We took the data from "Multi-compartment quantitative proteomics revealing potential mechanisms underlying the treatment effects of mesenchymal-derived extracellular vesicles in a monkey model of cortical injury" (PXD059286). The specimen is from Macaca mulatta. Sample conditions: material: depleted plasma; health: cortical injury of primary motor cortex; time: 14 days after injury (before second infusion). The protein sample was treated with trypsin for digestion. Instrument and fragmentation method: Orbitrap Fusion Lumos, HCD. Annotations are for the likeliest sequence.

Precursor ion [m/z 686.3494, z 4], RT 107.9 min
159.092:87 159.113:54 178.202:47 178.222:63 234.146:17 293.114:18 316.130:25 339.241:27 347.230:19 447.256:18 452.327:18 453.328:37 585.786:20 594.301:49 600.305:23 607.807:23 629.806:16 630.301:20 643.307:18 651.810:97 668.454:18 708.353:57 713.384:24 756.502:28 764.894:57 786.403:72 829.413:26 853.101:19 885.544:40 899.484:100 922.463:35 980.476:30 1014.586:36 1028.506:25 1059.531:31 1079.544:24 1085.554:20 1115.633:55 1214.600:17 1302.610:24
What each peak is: 159.092 (immonium W), 159.113 (a2), 316.130 (internal-WE), 447.256 (y4), 585.786 (y10-17(2+)), 594.301 (y10(2+)), 607.807 (b11(2+)), 651.810 (y11(2+)), 708.353 (y12(2+)), 713.384 (y6-18), 764.894 (y13(2+)), 786.403 (b8), 829.413 (y14(2+)), 899.484 (b9), 922.463 (y15(2+)), 1059.531 (y9), 1085.554 (b10), 1214.600 (b11), 1302.610 (y11)
Peptide matches:
1) SVGGKEDLIWELLN[Deamidated]QAQEHFGKDK (confidence 85%)
Mods: deamidation on N14
Molecular formula: C122H188N32O40
Order not fixed by the main ion series: S1-L8, A16-F20, G21-K24